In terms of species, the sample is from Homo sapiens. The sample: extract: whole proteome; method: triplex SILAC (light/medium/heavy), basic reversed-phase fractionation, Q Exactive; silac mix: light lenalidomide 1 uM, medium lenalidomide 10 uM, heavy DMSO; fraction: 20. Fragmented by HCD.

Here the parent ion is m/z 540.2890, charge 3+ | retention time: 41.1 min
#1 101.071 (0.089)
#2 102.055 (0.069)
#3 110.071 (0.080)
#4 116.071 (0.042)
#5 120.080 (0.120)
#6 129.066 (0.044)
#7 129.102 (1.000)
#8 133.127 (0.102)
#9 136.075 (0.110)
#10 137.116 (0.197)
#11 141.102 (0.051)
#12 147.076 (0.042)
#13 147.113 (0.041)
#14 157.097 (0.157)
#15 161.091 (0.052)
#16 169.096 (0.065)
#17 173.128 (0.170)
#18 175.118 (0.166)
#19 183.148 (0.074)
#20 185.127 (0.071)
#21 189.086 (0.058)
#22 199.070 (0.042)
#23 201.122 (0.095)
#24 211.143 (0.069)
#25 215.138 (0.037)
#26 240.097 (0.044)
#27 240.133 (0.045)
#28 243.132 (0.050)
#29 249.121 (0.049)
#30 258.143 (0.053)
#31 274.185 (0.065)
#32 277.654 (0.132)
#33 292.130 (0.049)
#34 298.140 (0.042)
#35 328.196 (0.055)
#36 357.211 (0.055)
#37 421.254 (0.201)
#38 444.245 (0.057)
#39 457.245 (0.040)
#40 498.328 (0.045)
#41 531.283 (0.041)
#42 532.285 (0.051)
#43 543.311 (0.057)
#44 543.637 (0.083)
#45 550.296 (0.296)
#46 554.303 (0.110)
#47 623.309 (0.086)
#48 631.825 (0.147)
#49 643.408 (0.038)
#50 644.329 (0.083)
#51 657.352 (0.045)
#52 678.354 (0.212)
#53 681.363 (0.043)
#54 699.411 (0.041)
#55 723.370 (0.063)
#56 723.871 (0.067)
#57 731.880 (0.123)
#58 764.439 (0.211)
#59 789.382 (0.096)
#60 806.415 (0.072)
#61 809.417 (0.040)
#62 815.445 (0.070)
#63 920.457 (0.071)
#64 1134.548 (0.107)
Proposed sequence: GVTVKDVNQQEFVR [very high, 99%]
Modifications: none; Precursor error: -1.4 ppm; Matched intensity: 60%; Backbone bonds with an ion: 11 of 13; From protein: Small ribosomal subunit protein eS19 (RPS19, P39019); Residues: 3-16; Neutral mass: 1617.845 Da; Stretches of unproven order: G1-V2, D6-V7
What each peak is: a2+ = 129.102 | y4+ = 550.296 | y5+ = 678.354 | y3+ = 421.254 | internal VT-CO = 173.128 | y1+ = 175.118 | b2+ = 157.097 | y10++ = 631.825 | y12++ = 731.880 | immonium F = 120.080 | y9+ = 1134.548 | y6-NH3+ = 789.382 | internal VT = 201.122 | immonium Q = 101.071 | y10-NH3++ = 623.309 | y6+ = 806.415 | y7+ = 920.457 | immonium E = 102.055 | y12-NH3++ isotope = 723.871 | y2+ = 274.185 | y12-NH3++ = 723.370 | internal TVKD = 444.245 | b4+ = 357.211 | b3+ = 258.143 | y4-H2O+ = 532.285 | b3-H2O+ = 240.133 | y11++ = 681.363